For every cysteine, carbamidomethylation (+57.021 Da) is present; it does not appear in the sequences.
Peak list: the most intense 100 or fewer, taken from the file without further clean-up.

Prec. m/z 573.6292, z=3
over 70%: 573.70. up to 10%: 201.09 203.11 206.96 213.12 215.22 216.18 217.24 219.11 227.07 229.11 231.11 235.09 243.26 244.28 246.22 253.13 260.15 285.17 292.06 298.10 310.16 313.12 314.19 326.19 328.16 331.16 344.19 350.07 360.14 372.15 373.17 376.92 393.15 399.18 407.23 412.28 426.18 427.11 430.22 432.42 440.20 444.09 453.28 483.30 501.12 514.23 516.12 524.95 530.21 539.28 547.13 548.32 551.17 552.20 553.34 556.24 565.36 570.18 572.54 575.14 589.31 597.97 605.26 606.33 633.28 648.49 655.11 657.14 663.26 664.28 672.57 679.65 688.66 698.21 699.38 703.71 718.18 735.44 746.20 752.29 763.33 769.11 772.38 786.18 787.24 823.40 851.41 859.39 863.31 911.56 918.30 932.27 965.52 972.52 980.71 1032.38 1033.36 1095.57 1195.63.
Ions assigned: 253.13 y2, 310.16 y3, 752.29 y7, 547.13 y10++, 688.66 y13++, 215.22 b2, 344.19 b3, 1095.57 b10, 548.32 b10++, 597.97 b11++, 655.11 b12++, 393.15 y4-H2O
Candidate: LTEPVSRPSQVNTGSF (confident, 99%)
PTMs: none | Chemical formula: C74H119N21O26 | Monoisotopic mass: 1717.8635 Da | Matched intensity: 8% | Cleavages seen: 9 of 15 | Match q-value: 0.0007 | Protein match: Spore germination protein GerM (gerM, P39072) | Position in protein: 351-366 | Order taken from the database: L1-T2, P4-S6, R7-S9, S15-F16

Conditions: The sample material stems from Bacillus subtilis subsp. subtilis NCIB 3610 = ATCC 6051 = DSM 10. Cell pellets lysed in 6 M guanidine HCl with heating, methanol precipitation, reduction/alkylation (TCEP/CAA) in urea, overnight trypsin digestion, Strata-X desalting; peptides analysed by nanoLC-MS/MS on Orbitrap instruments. The sample was digested using trypsin. The fragments were produced by HCD. Expect fragment mass errors of up to 0.5 m/z.